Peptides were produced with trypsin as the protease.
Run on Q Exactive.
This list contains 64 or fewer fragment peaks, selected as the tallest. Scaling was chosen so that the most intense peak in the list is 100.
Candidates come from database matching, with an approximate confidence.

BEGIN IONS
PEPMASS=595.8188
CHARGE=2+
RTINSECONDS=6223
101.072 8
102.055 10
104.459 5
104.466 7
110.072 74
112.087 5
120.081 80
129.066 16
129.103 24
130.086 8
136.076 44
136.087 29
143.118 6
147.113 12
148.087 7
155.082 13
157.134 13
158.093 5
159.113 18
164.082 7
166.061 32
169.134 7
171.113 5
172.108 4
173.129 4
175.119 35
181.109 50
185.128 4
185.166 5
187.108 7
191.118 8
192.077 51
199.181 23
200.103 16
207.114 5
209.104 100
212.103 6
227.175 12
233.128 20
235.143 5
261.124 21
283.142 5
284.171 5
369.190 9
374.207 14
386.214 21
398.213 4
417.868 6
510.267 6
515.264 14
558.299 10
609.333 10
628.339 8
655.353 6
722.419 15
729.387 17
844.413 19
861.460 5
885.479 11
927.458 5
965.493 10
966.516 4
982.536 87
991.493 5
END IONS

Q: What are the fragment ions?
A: 110.072 = imm. H, 112.087 = imm. R-NH3, 120.081 = imm. F, 136.076 = imm. Y, 158.093 = y1-NH3, 159.113 = internal VS-CO, 175.119 = y1, 181.109 = a2, 187.108 = internal VS, 209.104 = b2, 233.128 = internal PY-CO, 261.124 = internal PY, 374.207 = internal PYL, 510.267 = y4, 609.333 = y5, 722.419 = y6, 885.479 = y7, 982.536 = y8

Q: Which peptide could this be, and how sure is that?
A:
1. AHPYLVSFTR (confidence 0.99)
Probable co-eluting peptide: AGAFDTIEPNR (2+), giving 129.066 = b2, 200.103 = b3, 386.214 = y3, 628.339 = y5, 729.387 = y6, 844.413 = y7